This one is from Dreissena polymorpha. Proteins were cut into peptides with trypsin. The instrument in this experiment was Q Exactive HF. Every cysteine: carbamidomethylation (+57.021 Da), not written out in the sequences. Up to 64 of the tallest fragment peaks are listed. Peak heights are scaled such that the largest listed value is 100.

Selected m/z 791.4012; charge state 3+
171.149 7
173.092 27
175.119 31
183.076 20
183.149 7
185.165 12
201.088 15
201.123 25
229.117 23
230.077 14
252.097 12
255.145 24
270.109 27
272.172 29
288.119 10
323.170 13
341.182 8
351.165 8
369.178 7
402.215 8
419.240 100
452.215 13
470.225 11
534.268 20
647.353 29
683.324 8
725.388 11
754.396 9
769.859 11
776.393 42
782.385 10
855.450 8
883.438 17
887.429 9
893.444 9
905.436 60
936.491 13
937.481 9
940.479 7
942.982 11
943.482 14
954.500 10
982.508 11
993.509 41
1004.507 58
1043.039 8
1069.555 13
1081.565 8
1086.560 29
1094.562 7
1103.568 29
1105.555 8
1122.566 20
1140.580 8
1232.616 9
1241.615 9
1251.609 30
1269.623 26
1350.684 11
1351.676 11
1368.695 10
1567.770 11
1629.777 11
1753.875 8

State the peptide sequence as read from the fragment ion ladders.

The 3+ precursor at m/z 791.4012 corresponds to a neutral mass of 2371.182 Da.

y-ion ladder, read starting at the C-terminus, from H2O plus a proton (19.018):
y1 175.119: +156.101 = R
y2 272.172: +97.053 = P
y3 419.240: +147.068 = F
y4 534.268: +115.028 = D
y5 647.353: +113.085 = L/I
y6 776.393: +129.040 = E
y7 905.436: +129.043 = E
y8 1004.507: +99.071 = V
y9 1103.568: +99.061 = V
y10 1232.616: +129.048 = E
y ion 1629.777: +397.161 = a gap (residues unknown)
Gap between the last y ion and the whole peptide (MH+): 742.41 = a gap (residues unknown)

b ions, from the N-terminus, starting at a proton (1.007):
b2 201.088: +200.081 = a mass that would fit A + E
b3 288.119: +87.031 = S
b ion 954.500: +666.381 = a gap (residues unknown)
b ion 1140.580: +186.080 = W
b ion 1269.623: +129.043 = E
b ion 1368.695: +99.072 = V

From b 288.119, y 1629.777 and the neutral mass: 455.30 = a gap (residues unknown)
From b 954.500, y 1629.777 and the neutral mass: 211.08 = a mass that would fit N + P

Result: <200.081>S<455.30><211.08>WEVVEELDFPR, incomplete where a mass is shown. I and L are not distinguished.

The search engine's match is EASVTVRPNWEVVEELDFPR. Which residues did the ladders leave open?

200.081: EA, 200.080 by calculation
455.30: VTVR, 455.286 by calculation
211.08: PN, 211.096 by calculation
Whole peptide: calculated 2371.181 Da, measured 2371.182.

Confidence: confident
Fragment annotation: 175.12 y1+, 272.17 y2+, 419.24 y3+, 534.27 y4+, 647.35 y5+, 776.39 y6+, 905.44 y7+, 1004.51 y8+, 1103.57 y9+, 1232.62 y10+, 1629.78 y13+, 893.44 y14++, 942.98 y15++, 993.51 y16++, 1043.04 y17++, 1086.56 y18++, 201.09 b2+, 288.12 b3+, 954.50 b9+, 1140.58 b10+, 1269.62 b11+, 1368.70 b12+, 255.15 y2-NH3+, 402.22 y3-NH3+, 887.43 y7-H2O+, 183.08 b2-H2O+, 270.11 b3-H2O+, 369.18 b4-H2O+, 470.23 b5-H2O+, 725.39 b7-H2O+, 936.49 b9-H2O+, 937.48 b9-NH3+, 1122.57 b10-H2O+, 1251.61 b11-H2O+, 1350.68 b12-H2O+, 1351.68 b12-NH3+, 173.09 a2+, 201.12 int VT, 229.12 int EV, 943.48 y15++ 13C